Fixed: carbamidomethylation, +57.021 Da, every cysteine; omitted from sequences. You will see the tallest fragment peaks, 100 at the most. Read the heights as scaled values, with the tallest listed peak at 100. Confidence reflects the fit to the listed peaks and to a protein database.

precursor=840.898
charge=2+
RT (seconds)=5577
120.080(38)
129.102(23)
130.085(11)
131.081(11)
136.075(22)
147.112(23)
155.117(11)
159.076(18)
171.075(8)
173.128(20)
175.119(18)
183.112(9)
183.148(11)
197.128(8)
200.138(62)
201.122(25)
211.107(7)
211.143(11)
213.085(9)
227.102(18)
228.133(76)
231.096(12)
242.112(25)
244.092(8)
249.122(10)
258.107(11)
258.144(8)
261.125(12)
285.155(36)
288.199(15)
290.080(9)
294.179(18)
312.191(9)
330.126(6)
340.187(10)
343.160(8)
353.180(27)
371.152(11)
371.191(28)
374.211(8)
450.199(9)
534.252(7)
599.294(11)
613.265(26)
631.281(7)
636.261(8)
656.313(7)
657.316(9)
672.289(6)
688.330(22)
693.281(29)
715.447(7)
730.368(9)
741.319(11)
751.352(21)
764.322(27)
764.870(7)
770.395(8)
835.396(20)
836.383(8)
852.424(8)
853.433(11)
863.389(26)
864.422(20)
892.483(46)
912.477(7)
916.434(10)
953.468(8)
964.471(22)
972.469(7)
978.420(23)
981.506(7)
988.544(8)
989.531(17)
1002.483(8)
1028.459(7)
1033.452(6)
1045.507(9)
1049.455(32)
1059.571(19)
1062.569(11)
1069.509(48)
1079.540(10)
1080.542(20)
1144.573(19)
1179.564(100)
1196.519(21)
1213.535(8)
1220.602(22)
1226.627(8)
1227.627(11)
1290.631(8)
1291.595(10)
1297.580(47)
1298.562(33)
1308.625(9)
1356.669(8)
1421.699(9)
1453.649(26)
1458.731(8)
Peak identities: y_1 +K = 147.112; y_5 = 636.261; y_6 +G = 693.281; y_7 +A = 764.322; y_8 +V = 863.389; y_9 +D = 978.420; y_10 +A = 1049.455; y_11 +F = 1196.519; y_12 +T = 1297.580; y_14 +GV = 1453.649; b_2 +NI = 228.133; b_3 +G = 285.155; y_1-H2O = 129.102; y_1-NH3 = 130.085; y_2-NH3 = 201.122; b_2-NH3 = 211.107; a_2 = 200.138; internal GVT = 258.144; internal EEA = 330.126; internal DVAG = 343.160; imm F = 120.080
Top candidate: NIGVTFADVAGCEEAK (confidence 99%)
PTMs: only the fixed ones
Formula: C71H113N19O26S
Calculated monoisotopic mass: 1679.7825 Da
Share of listed intensity explained: 33%
Backbone bonds with an ion: 11 of 15
Protein's organism: Mytilus edulis
Observed mass: 1679.781 Da

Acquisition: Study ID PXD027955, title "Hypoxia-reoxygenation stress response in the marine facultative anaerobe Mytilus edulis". Species: Mytilus edulis. Conditions of this sample: material: digestive gland mitochondria; extract: phosphoprotein enrichment; treatment: normoxic control. Protease for the digest: trypsin. The data come from Q Exactive.